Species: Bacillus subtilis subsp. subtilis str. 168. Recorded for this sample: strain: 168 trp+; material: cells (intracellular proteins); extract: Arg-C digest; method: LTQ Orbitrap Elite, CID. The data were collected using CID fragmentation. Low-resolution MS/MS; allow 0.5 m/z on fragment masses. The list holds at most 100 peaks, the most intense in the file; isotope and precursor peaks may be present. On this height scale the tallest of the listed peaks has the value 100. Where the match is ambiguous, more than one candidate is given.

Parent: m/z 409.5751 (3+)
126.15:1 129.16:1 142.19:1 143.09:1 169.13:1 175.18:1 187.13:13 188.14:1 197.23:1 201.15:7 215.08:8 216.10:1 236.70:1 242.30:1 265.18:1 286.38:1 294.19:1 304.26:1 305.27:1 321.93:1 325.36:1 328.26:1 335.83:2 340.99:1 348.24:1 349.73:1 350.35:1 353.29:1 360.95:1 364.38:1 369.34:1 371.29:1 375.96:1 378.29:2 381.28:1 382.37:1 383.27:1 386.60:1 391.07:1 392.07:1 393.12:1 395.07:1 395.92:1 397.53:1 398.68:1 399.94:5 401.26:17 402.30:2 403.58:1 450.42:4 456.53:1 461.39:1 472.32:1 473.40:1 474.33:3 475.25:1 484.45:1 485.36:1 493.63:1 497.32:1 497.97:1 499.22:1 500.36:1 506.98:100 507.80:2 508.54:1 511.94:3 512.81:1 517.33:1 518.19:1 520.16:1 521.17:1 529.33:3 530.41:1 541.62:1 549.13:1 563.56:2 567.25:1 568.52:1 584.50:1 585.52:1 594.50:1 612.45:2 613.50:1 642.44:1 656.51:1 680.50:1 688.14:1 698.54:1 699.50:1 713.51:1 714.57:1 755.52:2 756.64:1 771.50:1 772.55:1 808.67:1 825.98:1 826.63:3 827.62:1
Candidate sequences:
1) TLLKELGAPER (prob. 99%)
Chemical formula: C54H95N15O17 | Calculated monoisotopic mass: 1225.7030 Da | Precursor error: +0.4 ppm | Intensity explained: 76% | Cleavages seen: 5 of 10 | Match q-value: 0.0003 | Source protein: NH(3)-dependent NAD(+) synthetase (nadE, P08164) | Protein positions: 192-202 | Residues whose order the peaks leave open: K4-L6, G7-A8, P9-R11
Fragment annotation: 187.13: a_2+ | 201.15: y_3++ | 215.08: b_2+ | 401.26: y_3+ | 402.30: y_3+ isotope | 450.42: y_8++ | 506.98: y_9++ | 529.33: y_5+ | 530.41: y_5+ isotope | 563.56: y_10++ | 826.63: b_8+ | 827.62: b_8+ isotope